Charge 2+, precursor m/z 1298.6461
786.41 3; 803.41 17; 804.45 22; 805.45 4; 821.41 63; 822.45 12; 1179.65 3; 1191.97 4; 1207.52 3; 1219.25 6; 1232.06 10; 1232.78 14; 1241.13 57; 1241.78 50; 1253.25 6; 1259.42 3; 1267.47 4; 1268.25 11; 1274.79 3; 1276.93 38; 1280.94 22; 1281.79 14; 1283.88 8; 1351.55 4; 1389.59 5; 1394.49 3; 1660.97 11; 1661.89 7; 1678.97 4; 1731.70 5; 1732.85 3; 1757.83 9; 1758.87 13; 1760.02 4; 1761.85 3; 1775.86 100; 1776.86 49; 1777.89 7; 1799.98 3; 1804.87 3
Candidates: unidentified

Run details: Peptides were produced with trypsin as the protease. Acquisition instrument: LTQ Orbitrap. Fragments were measured at unit resolution, so match them within 0.5 m/z.